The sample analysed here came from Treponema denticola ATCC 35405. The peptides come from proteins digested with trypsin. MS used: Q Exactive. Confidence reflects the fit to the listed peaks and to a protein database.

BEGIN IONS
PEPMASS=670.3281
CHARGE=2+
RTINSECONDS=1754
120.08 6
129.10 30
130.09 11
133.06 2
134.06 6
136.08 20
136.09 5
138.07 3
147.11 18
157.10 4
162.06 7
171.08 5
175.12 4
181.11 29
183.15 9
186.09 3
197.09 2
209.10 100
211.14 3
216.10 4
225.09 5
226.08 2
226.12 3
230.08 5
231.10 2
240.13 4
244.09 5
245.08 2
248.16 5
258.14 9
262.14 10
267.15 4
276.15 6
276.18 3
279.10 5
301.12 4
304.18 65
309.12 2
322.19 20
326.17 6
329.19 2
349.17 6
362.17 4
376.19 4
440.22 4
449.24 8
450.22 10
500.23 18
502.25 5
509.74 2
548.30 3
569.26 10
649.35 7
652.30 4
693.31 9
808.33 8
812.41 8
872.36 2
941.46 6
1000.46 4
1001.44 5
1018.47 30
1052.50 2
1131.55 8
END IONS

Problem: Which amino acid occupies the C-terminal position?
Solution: Lysine, K.

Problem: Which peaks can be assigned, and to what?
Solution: 129.10 y1-H2O | 130.09 y1-NH3 | 147.11 y1 | 181.11 a2 | 183.15 internal-IP-CO | 209.10 b2 | 211.14 internal-IP | 216.10 internal-NE-CO | 226.08 internal-NE-H2O | 230.08 internal-DN | 231.10 internal-ET | 244.09 internal-NE | 262.14 y2 | 304.18 b3-H2O | 322.19 b3 | 326.17 internal-PID | 349.17 y3 | 440.22 internal-PIDN | 450.22 y4 | 509.74 y9²⁺ | 569.26 internal-PIDNE | 693.31 y6 | 808.33 y7 | 1000.46 y9-H2O | 1001.44 y9-NH3 | 1018.47 y9 | 1131.55 y10

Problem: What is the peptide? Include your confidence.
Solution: HAIPIDNETSDK
ID confidence: 99%

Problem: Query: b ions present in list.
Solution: b2 and b3.

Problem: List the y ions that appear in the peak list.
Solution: y1, y2, y3, y4, y6, y7, y9 and y10.